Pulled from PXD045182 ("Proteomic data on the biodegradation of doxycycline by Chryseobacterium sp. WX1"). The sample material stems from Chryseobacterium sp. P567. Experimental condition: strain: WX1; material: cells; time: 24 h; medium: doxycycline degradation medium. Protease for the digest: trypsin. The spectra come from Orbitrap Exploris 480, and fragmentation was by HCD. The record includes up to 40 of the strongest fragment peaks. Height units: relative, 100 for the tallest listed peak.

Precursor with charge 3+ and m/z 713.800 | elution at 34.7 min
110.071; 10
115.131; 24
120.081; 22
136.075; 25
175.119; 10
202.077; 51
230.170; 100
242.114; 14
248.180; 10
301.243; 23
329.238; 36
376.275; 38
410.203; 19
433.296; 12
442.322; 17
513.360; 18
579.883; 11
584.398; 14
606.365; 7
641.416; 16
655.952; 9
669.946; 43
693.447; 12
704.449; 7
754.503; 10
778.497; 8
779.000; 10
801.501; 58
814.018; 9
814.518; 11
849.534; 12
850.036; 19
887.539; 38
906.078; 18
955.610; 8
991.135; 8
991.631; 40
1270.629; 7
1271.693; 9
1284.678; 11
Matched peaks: 376.275 -> y1; 704.449 -> y5; 801.501 -> y6; 579.883 -> y7²⁺; 693.447 -> y10²⁺; 778.497 -> y12²⁺; 814.018 -> y13²⁺; 849.534 -> y14²⁺; 906.078 -> y15²⁺; 329.238 -> b1; 442.322 -> b2; 513.360 -> b3; 584.398 -> b4; 641.416 -> b5; 754.503 -> b6; 669.946 -> b10²⁺; 301.243 -> a1; 230.170 -> intact tag; 779.000 -> y12²⁺ isotope; 814.518 -> y13²⁺ isotope; 850.036 -> y14²⁺ isotope
Candidate peptides:
* [TMT6plex]-VIAAGIGGLK[TMT6plex]PGTAVK[TMT6plex] (99%)
PTMs: a TMT 6/10/11-plex tag on the N-terminus, a TMT 6/10/11-plex tag on K10 and a TMT 6/10/11-plex tag on K16
Matched intensity: 59%
Order not shown by the fragments: G7-L9, G12-V15